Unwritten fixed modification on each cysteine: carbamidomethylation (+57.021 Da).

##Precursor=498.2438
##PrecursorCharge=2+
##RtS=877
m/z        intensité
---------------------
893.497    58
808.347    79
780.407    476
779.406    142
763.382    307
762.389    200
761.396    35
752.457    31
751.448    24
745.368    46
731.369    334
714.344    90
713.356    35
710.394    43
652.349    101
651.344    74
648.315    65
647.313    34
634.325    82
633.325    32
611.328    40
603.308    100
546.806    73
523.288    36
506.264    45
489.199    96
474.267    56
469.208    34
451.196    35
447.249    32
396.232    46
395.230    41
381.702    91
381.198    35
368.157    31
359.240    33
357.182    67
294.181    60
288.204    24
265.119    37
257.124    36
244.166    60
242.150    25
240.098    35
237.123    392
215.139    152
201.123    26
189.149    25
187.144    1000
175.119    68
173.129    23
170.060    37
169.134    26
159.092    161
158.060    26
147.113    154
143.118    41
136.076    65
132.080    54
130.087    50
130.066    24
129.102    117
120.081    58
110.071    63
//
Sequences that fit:
* TYQEDALR | 99%
Monoisotopic mass: 994.4720 Da; Share of listed intensity explained: 22%; Protein: Rho guanine nucleotide exchange factor 40 (Arhgef40, Q3UPH7); Residues: 39-46; Species: Mus musculus
Labelled peaks: 237.123 a2+, 731.369 y6+, 603.308 y5+, 714.344 y6-NH3+, 175.119 y1+, 357.182 y6-H2O++, 136.076 immonium Y, 474.267 y4+, 265.119 b2+, 713.356 y6-H2O+, 359.240 y3+, 288.204 y2+
Likely also present: TLQQQTFK, 2+, precursor 497.27. Ions: 147.113 y1+, 215.139 b2+, 294.181 y2+, 395.230 y3+, 523.288 y4+, 651.344 y5+, 779.406 y6+

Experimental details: Organism: Mus musculus. Experimental condition: material: primary myoblasts; genotype: floxed control (Tnf flox); time: 2 days differentiation; extract: cytoplasmic protein fraction. Digestion enzyme: trypsin. Spectra from Orbitrap Exploris 480, fragmentation method HCD.